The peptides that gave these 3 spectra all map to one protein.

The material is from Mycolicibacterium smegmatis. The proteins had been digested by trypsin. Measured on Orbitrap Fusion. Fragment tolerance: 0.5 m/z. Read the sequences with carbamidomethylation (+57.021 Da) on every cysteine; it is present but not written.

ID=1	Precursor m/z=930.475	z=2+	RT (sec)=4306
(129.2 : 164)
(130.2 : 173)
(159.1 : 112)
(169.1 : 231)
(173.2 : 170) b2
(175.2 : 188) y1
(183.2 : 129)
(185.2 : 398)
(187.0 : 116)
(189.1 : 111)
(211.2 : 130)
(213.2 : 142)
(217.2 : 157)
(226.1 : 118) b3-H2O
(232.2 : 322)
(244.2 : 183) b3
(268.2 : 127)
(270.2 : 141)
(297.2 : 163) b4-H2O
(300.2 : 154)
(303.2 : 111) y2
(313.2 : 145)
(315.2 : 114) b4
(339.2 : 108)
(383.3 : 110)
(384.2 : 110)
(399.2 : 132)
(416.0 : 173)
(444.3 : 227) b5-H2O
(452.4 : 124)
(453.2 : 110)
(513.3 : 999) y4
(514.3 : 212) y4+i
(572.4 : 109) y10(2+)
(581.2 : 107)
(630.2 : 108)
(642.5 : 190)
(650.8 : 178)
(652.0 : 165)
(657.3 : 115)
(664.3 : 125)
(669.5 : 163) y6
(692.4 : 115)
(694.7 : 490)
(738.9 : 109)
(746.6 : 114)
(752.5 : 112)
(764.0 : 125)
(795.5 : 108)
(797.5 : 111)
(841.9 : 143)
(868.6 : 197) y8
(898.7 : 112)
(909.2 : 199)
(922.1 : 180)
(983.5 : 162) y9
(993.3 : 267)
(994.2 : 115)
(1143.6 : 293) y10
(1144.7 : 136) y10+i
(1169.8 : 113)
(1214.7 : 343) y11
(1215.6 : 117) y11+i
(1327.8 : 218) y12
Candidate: TAAAFALACDQAGVPLQR
P(correct): 0.99
Alternatives: none found

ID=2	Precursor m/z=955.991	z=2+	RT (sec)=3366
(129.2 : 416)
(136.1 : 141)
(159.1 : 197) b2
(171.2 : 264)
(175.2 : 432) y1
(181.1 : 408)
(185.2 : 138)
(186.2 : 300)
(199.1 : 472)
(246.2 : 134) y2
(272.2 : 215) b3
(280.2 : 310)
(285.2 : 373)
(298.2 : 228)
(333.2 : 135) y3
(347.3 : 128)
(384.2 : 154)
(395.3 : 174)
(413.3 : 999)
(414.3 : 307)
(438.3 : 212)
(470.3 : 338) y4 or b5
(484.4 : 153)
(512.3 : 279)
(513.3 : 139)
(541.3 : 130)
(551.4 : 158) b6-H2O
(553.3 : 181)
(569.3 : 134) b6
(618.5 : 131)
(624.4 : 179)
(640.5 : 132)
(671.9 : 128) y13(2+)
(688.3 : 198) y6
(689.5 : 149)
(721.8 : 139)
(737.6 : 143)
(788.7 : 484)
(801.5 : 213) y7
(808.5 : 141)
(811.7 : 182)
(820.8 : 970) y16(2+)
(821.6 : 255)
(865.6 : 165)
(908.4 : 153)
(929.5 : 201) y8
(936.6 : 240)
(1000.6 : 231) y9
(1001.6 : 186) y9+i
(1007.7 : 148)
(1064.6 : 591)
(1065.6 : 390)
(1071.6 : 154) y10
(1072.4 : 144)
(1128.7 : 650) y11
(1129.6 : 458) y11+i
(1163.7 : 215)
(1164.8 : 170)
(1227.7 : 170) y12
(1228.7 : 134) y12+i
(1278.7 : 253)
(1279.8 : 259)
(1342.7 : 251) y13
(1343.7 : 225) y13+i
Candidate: TGIPTVDVGAAQLAM(ox)HSAR
P(correct): 0.99
Alternatives: none found

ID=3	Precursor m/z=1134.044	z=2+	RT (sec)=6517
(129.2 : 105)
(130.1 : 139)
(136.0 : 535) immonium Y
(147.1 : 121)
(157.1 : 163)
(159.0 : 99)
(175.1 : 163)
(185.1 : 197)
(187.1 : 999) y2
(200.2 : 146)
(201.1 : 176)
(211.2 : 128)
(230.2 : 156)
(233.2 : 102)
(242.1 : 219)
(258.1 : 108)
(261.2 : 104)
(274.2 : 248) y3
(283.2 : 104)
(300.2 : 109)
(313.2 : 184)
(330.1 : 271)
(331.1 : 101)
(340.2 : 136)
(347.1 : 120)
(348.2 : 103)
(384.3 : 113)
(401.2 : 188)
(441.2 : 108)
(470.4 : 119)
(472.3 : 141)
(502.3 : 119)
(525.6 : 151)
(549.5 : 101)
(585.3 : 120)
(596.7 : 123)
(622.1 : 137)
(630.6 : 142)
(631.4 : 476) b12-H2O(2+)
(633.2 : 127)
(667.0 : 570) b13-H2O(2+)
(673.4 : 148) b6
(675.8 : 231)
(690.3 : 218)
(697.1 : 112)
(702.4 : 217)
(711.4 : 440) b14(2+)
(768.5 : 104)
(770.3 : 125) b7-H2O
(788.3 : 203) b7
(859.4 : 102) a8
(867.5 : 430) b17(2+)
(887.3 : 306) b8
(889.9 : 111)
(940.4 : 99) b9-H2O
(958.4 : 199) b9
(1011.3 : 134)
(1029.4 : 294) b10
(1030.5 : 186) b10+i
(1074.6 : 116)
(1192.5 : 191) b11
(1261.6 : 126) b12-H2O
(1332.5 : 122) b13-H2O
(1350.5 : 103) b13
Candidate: EFMGAHDVAAYSAALQAFLSPA
P(correct): 0.99
Alternatives: none found

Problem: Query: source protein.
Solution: Probable M18 family aminopeptidase 2 (apeB, I7FLC6).

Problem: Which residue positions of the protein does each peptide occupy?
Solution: TAAAFALACDQAGVPLQR (343-360), TGIPTVDVGAAQLAMHSAR (381-399), EFMGAHDVAAYSAALQAFLSPA (400-421).

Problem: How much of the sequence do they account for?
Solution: 59 of the 421 residues, or 14%.